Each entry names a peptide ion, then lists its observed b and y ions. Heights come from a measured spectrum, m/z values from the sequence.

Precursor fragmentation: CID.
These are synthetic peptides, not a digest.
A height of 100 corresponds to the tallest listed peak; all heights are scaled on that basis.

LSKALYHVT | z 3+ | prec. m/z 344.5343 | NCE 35
120.0655 3 y1
201.1234 3 b2
219.1339 2 y2
257.1734 2 b5^2+
329.2183 2 b3
338.7050 7 b6^2+
400.2554 9 b4
407.2345 15 b7^2+
416.2398 6 y7^2+
456.7687 10 b8^2+
459.7558 100 y8^2+
519.2562 5 y4
703.3774 3 y6

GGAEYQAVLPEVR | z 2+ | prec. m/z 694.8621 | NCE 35
274.1874 4 y2
315.1299 2 b4
403.2299 2 y3
478.1932 7 b5
500.2827 100 y4
537.8007 2 y9^2+
602.3220 2 y10^2+
606.2518 9 b6
613.3668 45 y5
637.8406 3 y11^2+
666.3513 6 y12^2+
677.2889 36 b7
712.4352 19 y6
776.3574 32 b8
783.4723 14 y7
889.4414 76 b9
911.5309 10 y8
986.4942 2 b10
1074.5942 5 y9
1115.5367 2 b11
1214.6052 4 b12

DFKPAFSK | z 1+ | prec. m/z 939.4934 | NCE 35
381.2133 5 y3
452.2504 2 y4
549.3031 100 y5
559.2875 6 b5
677.3981 11 y6
706.3559 26 b6
793.3879 18 b7
824.4665 60 y7

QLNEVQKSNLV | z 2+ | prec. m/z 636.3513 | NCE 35
231.1703 7 y2
242.1499 7 b2
356.1928 4 b3
432.2453 2 y4
485.2354 11 b4
521.2698 26 b9^2+
560.3402 48 y5
572.3220 7 y10^2+
577.8118 100 b10^2+
584.3038 22 b5
688.3988 35 y6
712.3624 30 b6
787.4672 22 y7
840.4574 7 b7
916.5098 7 y8
927.4894 4 b8
1030.5527 24 y9
1041.5323 15 b9

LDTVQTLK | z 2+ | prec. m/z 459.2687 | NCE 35
147.1128 2 y1
229.1183 35 b2
260.1969 2 y2
330.1660 8 b3
345.2133 4 y6^2+
361.2445 11 y3
429.2344 3 b4
489.3031 24 y4
557.2930 3 b5
588.3715 16 y5
658.3406 1 b6
689.4192 100 y6
771.4247 4 b7
804.4462 12 y7

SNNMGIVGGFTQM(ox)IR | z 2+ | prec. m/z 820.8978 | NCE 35
288.2030 1 y2
316.1252 3 b3
435.2384 5 y3
447.1656 7 b4
463.2317 1 y8^2+
504.1871 3 b5
512.7659 1 y9^2+
563.2970 9 y4
569.3079 2 y10^2+
597.8186 3 y11^2+
617.2712 13 b6
663.3389 7 y12^2+
664.3447 20 y5
716.3396 17 b7
720.3604 15 y13^2+
773.3610 7 b8
777.3818 6 y14^2+
811.4131 48 y6
830.3825 5 b9
868.4346 26 y7
925.4560 100 y8
977.4509 4 b10
1024.5244 79 y9
1078.4987 4 b11
1137.6085 8 y10
1194.6300 24 y11
1206.5571 3 b12
1325.6704 4 y12
1353.5925 3 b13
1466.6766 8 b14

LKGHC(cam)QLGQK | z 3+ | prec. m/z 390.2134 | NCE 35
147.1128 9 y1
218.6370 4 b4^2+
223.1421 3 y4^2+
242.1863 7 b2
275.1714 8 y2
287.1714 1 y5^2+
299.2078 9 b3
332.1928 14 y3
362.6816 20 b6^2+
367.1867 24 y6^2+
419.2236 11 b7^2+
435.7162 6 y7^2+
436.2667 16 b4
445.2769 16 y4
447.7343 3 b8^2+
464.2269 100 y8^2+
511.7636 19 b9^2+
528.2744 51 y9^2+
573.3355 8 y5
596.2973 3 b5
724.3559 1 b6
733.3661 9 y6